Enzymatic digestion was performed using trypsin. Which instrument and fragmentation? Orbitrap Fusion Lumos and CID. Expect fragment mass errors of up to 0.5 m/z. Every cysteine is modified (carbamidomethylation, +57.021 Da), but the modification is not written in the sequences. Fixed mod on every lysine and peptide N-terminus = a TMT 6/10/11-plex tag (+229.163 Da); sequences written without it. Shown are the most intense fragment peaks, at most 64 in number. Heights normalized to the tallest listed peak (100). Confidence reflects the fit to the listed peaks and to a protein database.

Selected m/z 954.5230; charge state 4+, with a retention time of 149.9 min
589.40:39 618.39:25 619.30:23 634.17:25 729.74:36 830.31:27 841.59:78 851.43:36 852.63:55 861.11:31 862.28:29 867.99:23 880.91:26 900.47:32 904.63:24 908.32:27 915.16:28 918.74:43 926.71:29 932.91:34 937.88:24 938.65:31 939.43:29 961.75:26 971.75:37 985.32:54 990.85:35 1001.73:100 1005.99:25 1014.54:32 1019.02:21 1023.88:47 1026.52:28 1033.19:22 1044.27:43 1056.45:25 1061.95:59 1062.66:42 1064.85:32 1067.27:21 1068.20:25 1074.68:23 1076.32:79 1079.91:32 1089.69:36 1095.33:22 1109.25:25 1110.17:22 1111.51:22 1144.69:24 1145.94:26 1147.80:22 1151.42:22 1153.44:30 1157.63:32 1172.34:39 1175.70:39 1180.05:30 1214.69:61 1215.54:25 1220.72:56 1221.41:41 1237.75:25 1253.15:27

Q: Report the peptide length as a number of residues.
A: It has 28 residues.

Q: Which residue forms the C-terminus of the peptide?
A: Lysine, symbol K.

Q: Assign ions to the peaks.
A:
y3	618.39
y7	1062.66
y8	1175.70
y17+++	729.74
y24+++	1044.27
b3	589.40
b15++	1001.73
b21+++	918.74
b22+++	961.75
b23+++	990.85
b24+++	1023.88

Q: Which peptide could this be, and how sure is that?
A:
  MIDPVKEEASAATAEFLQLHLESVEELK: good, 95%

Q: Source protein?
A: Syntaxin-17 (STX17, P56962), residues 90 to 117.

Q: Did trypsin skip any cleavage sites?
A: The missed-cleavage count is 1, with no cut after K6.

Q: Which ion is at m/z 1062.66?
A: At m/z 1062.66: y7, corresponding to the last 7 residues (ESVEELK), charge 1+.

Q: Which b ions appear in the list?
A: b3, b15, b21, b22, b23 and b24.